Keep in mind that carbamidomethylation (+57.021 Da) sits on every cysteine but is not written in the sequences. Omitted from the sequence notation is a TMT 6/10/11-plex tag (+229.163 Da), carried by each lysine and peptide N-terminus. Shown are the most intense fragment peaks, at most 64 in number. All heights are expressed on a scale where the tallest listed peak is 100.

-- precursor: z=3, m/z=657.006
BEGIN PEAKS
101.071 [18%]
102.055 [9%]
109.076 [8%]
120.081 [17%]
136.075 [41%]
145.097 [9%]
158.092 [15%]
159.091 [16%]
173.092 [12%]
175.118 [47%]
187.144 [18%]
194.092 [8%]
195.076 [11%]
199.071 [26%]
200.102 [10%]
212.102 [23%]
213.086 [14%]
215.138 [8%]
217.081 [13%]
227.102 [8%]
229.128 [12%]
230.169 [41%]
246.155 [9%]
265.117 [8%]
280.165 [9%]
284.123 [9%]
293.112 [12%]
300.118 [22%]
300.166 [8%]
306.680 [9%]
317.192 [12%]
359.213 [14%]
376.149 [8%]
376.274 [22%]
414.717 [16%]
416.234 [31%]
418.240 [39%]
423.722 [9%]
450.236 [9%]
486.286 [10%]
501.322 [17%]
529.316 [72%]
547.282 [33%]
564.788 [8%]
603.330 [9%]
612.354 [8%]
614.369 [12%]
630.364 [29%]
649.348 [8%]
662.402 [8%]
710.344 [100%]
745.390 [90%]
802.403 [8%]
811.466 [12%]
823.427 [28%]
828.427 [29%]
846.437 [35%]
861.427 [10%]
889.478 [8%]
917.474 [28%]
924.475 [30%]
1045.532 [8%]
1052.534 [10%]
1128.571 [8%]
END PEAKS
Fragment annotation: 175.118 is y1 +R, 246.155 is y2 +A, 317.192 is y3 +A, 418.240 is y4 +T, 547.282 is y5 +E, 710.344 is y6 +Y, 823.427 is y7 +I, 924.475 is y8 +T, 1052.534 is y9 +Q, 359.213 is b1 +E, 416.234 is b2 +G, 529.316 is b3 +I, 630.364 is b4 +T, 745.390 is b5 +D, 846.437 is b6 +T, 917.474 is b7 +A, 1045.532 is b8 +Q, 158.092 is y1-NH3, 229.128 is y2-NH3, 300.166 is y3-NH3, 612.354 is b4-H2O, 828.427 is b6-H2O, 1128.571 is b9-H2O, 501.322 is a3, 889.478 is a7, 145.097 is int(TA-CO), 173.092 is int(TA), 187.144 is int(IT-CO), 199.071 is int(TD-H2O), 200.102 is int(AQ), 215.138 is int(IT), 217.081 is int(TD), 265.117 is int(YE-CO), 293.112 is int(YE), 101.071 is imm(Q), 102.055 is imm(E), 136.075 is imm(Y), 230.169 is cleaved tag
Candidate: EGITDTAQTIYETAAR [0.99]
Modifications: only the fixed ones | Formula: C81[13C]4H138N21[15N]O31 | Theoretical neutral mass: 1968.0003 Da | Intensity explained: 76% | Backbone bonds with an ion: 15 of 15 | Observed mass: 1967.996 Da

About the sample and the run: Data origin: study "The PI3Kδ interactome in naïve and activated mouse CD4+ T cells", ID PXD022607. The sample originates from Mus musculus. Sample conditions: material: CD4+ T cell blasts; extract: streptavidin affinity purification; mixed: p110δ-AviTag vs control pull-down, unstimulated vs TCR-stimulated. Digestion of the proteins employed trypsin. The peptide ions were fragmented by HCD; the mass spectrometer was Q Exactive Plus.